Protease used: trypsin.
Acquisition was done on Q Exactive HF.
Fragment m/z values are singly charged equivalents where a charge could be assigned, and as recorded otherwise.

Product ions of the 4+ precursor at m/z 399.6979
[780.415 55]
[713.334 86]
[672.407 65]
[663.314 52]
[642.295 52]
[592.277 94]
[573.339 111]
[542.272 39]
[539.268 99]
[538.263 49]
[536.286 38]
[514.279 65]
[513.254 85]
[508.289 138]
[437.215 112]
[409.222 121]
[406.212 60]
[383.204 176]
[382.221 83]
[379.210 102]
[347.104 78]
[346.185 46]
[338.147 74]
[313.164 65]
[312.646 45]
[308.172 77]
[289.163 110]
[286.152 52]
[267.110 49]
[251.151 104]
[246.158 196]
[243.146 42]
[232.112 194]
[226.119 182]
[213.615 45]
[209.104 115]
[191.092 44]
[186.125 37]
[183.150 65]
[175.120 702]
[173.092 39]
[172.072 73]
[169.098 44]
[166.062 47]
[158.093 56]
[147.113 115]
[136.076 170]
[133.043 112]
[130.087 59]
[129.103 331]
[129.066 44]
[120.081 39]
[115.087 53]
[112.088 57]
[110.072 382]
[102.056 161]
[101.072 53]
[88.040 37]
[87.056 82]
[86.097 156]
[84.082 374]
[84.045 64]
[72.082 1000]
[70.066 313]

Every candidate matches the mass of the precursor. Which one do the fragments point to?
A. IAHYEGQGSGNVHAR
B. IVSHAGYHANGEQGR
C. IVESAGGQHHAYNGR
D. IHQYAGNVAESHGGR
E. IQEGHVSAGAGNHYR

The answer is D. Ion matches (b and y): 2 for A, 2 for B, 2 for C, 9 for D and 1 for E.

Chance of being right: 99%
Marked peaks: Imm-V = 72.082 | Imm-E-18 = 84.045 | Imm-L/I = 86.097 | Imm-N = 87.056 | Imm-Q = 101.072 | Imm-E = 102.056 | Imm-H = 110.072 | Imm-R-17 = 112.088 | Imm-Y = 136.076 | y1-17 = 158.093 | y1 = 175.120 | y4^2+ = 213.615 | b2 = 251.151 | y3 = 289.163 | y6-18^2+ = 312.646 | b3 = 379.210 | y5 = 513.254 | a4 = 514.279 | b4 = 542.272 | y6 = 642.295 | y7 = 713.334